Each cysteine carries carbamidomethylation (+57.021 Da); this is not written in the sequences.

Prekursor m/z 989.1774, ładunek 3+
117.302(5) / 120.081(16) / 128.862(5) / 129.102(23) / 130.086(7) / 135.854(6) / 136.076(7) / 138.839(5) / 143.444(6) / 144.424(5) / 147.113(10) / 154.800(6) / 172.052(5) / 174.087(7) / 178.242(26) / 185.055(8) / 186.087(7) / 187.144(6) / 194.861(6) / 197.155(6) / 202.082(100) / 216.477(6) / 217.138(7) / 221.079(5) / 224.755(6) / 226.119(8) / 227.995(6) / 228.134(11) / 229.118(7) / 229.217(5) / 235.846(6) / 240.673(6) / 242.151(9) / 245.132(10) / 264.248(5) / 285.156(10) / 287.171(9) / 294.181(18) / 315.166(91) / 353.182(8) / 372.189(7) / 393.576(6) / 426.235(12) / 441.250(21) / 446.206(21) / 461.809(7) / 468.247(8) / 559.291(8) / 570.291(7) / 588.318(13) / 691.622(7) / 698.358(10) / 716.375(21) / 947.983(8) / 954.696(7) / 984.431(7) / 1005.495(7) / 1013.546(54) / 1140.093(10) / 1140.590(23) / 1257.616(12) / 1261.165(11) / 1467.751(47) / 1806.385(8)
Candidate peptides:
  SNLMLQGVIDNANKPIEDPTVQFFFK	99%
Theoretical neutral mass: 2964.5055 Da
Mass error: +1.6 ppm
Matched intensity: 72%
Backbone bonds with an ion: 15 of 25
Stretches of unproven order: S1-N2, G7-I9, N11-K14, P15-I16, E17-D18, P19-V21
Ions assigned:
- 120.081: imm(F)
- 129.102: y1-H2O
- 130.086: y1-NH3
- 147.113: y1
- 174.087: a2
- 185.055: b2-NH3
- 186.087: QG internal
- 202.082: b2
- 217.138: LM-CO internal
- 228.134: NL internal
- 229.118: ID internal
- 242.151: LQ internal
- 245.132: LM internal
- 285.156: QGV internal
- 287.171: a3
- 294.181: y2
- 315.166: b3
- 426.235: PTVQ internal
- 441.250: y3
- 446.206: b4
- 559.291: b5
- 588.318: y4
- 716.375: y5
- 947.983: y16 2+
- 1005.495: y17 2+
- 1013.546: y8
- 1140.093: y20 2+
- 1140.590: y20 2+ M+1
- 1257.616: y10
- 1467.751: y12

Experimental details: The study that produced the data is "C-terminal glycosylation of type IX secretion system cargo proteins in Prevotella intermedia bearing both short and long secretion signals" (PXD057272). Sample: Prevotella intermedia ATCC 25611 = DSM 20706. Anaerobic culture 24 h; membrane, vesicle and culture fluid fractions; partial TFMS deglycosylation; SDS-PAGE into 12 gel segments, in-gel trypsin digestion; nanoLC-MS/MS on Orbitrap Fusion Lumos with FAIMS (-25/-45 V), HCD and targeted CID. Sample details: strain: ATCC 25611; medium: brain-heart infusion and tryptic soy broth with hemin, vitamin K and cysteine; time: 24 h growth. Proteolysis was carried out with trypsin. Run on Orbitrap Fusion Lumos.